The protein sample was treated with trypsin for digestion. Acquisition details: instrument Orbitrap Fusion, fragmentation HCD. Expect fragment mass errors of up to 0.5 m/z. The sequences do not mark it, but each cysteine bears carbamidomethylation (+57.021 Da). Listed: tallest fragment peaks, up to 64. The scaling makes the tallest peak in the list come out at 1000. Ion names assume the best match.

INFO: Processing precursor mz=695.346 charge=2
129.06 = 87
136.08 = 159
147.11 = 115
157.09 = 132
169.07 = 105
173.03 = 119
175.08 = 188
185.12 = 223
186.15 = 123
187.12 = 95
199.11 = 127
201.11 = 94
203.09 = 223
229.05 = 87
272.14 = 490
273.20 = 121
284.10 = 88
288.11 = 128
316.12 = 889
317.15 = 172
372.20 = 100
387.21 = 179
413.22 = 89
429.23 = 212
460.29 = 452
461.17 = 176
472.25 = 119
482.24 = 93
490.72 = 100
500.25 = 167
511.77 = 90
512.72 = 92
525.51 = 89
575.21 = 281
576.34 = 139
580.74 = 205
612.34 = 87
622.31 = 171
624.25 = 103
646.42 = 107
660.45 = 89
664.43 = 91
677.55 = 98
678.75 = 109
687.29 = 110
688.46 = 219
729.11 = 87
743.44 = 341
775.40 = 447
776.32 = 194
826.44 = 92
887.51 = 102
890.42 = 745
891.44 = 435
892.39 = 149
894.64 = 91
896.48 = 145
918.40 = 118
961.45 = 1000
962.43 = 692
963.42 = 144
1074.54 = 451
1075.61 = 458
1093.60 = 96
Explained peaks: [(460.29, "y4"), (575.21, "y5"), (688.46, "y6"), (775.40, "y7"), (890.42, "y8"), (961.45, "y9"), (1074.54, "y10"), (203.09, "b2"), (316.12, "b3"), (429.23, "b4"), (500.25, "b5"), (157.09, "y1-18"), (185.12, "b2-18"), (482.24, "b5-18"), (288.11, "a3"), (472.25, "a5"), (175.08, "y1 or a2"), (461.17, "y4 isotope"), (576.34, "y5 isotope"), (776.32, "y7 isotope"), (891.44, "y8 isotope"), (962.43, "y9 isotope")]
Suggested sequence: SDILADSLDGVER - 99%
Formula: C57H96N16O24
Monoisotopic mass: 1388.6783 Da
Intensity explained: 57%
Bonds covered: 8 of 12
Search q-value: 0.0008